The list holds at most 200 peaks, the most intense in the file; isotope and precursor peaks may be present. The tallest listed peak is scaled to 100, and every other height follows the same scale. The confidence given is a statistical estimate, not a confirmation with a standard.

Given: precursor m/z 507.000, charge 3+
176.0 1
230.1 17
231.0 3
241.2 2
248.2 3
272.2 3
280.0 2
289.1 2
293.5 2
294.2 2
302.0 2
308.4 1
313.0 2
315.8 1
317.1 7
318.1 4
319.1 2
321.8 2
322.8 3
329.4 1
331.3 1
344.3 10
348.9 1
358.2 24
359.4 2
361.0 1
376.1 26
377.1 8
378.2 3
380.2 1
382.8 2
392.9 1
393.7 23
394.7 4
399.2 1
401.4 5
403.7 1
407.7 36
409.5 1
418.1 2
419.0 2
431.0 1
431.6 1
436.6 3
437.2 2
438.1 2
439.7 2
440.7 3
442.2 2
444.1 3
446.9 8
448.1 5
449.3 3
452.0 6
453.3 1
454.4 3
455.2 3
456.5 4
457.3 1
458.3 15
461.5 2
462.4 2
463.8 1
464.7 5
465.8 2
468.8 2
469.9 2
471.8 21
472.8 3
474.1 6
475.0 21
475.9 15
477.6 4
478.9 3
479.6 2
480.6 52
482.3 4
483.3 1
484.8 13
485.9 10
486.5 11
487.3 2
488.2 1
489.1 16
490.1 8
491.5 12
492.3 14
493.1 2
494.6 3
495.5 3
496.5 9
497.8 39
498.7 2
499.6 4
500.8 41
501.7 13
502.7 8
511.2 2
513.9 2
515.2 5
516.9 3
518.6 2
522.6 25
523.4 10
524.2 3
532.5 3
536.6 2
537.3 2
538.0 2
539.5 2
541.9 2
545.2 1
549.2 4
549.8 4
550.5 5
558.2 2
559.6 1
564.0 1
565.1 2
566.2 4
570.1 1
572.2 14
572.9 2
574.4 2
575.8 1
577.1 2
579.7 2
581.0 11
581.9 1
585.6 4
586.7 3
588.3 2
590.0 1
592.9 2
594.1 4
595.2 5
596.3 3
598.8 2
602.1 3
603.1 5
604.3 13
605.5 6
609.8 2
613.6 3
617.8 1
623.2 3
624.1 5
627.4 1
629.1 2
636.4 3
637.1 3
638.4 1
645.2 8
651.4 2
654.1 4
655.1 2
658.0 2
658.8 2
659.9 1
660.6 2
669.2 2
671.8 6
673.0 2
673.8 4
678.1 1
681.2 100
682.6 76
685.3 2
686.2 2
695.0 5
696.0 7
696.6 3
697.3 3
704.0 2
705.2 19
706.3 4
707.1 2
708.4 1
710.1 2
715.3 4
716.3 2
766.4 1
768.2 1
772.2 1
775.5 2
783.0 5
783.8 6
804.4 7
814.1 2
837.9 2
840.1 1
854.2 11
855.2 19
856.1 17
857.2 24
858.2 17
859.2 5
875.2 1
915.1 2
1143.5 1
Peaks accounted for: 376.1 [y1+] | 475.0 [y2+] | 604.3 [y3+] | 705.2 [y4+] | 804.4 [y5+] | 715.3 [b3+] | 358.2 [b3++] | 407.7 [b4++] | 522.6 [b6++] | 572.2 [b7++] | 344.3 [y4-H2O++] | 393.7 [y5-H2O++] | 500.8 [parent-H2O+++] | 377.1 [y1+ 13C] | 605.5 [y3+ 13C] | 706.3 [y4+ 13C] | 716.3 [b3+ 13C]
Top candidate: [TMT6plex]-K[TMT6plex]GAVTEVK[TMT6plex]
Reliability: probable
Mods: a TMT 6/10/11-plex tag on the N-terminus, a TMT 6/10/11-plex tag on K1 and a TMT 6/10/11-plex tag on K8
Formula: C60[13C]12H126N13[15N]3O18
Matched intensity: 22%
Bond coverage: 5 of 7
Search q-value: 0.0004
Source protein: Cathepsin F (Ctsf, Q9R013)
Protein positions: 258-265

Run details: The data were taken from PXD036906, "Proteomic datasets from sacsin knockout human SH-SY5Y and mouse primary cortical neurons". Sample origin: Mus musculus. The digesting enzyme was trypsin. Method used for fragmentation: CID. Low-resolution MS/MS; allow 0.5 m/z on fragment masses.